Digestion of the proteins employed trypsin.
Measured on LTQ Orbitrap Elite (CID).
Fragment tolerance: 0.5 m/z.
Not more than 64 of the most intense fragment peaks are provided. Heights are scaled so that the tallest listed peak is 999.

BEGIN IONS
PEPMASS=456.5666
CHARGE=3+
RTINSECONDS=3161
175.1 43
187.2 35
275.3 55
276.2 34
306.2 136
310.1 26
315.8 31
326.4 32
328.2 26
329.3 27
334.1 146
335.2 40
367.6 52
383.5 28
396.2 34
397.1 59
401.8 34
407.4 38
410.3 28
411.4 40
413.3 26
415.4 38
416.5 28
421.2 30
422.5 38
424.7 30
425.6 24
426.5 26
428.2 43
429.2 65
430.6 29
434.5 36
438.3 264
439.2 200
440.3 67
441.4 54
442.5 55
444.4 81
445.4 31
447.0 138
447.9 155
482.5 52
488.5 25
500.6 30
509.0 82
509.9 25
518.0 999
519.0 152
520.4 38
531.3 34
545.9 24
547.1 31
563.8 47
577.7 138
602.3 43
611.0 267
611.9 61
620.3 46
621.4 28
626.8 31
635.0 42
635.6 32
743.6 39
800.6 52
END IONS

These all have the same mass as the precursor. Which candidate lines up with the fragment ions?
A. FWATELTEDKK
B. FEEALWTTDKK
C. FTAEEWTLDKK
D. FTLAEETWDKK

A, FWATELTEDKK.

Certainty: almost certain, 99%
Annotation:
ion	m/z
y2	275.3
a2	306.2
b2	334.1
y9-H2O²⁺	509.0
y9²⁺	518.0
y10²⁺	611.0
y5	620.3